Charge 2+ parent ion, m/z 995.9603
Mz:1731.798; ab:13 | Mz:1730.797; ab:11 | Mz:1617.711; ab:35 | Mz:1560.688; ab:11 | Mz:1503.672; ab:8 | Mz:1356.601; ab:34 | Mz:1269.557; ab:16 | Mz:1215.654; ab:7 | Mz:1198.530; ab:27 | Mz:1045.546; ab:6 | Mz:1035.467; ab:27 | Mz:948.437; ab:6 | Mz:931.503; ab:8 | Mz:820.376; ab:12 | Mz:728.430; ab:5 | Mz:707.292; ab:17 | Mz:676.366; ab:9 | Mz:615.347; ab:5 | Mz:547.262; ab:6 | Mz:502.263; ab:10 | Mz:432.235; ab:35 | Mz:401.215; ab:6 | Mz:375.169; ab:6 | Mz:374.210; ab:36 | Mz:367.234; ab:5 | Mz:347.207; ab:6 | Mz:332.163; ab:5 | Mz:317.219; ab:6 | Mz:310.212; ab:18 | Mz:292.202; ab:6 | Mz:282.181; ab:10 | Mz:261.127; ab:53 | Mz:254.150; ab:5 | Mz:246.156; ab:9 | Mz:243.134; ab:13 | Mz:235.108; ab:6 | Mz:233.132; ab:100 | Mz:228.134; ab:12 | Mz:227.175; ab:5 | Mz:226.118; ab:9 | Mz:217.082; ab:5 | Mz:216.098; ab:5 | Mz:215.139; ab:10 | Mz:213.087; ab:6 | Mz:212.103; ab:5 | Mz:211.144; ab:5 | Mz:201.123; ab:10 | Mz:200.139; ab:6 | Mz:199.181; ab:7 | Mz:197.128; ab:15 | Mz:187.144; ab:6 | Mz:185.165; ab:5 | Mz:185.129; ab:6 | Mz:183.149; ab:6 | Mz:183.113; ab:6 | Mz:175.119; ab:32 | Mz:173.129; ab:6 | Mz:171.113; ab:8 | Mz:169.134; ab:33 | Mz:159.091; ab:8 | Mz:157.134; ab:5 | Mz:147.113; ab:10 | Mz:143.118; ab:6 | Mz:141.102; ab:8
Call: M(ox)IIGGFSAYSQIC(cam)DWAR
Estimated confidence: 99%
Mods: oxidation on M1 and carbamidomethylation on C13; Calculated mass: 1989.9077 Da; Precursor error: -0.8 ppm; Intensity explained: 69%; Bonds covered: 15 of 16; Protein: Serine hydroxymethyltransferase (glyA, B6EHX0); Location: 169-185; Taxon: Aliivibrio salmonicida; Observed mass: 1989.906 Da; Residues the ladder does not order: M1-I2
Ion assignments:
143.12,internal-IG-CO
159.09,imm(W)
171.11,internal-IG
175.12,y1
197.13,b2-CH4SO
199.18,internal-II-CO
216.10,internal-SQ
227.18,internal-II
228.13,internal-IGG
233.13,a2
235.11,internal-FS
246.16,y2
261.13,b2
310.21,b3-CH4SO
367.23,b4-CH4SO
374.21,b3
432.24,y3
547.26,y4
707.29,y5
820.38,y6
948.44,y7
1035.47,y8
1198.53,y9
1269.56,y10
1356.60,y11
1503.67,y12
1560.69,y13
1617.71,y14
1730.80,y15
1731.80,y15 13C

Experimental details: The sample is from Aliivibrio salmonicida LFI1238. Protein digestion was performed with trypsin. The instrument was Q Exactive, and the fragmentation method was HCD.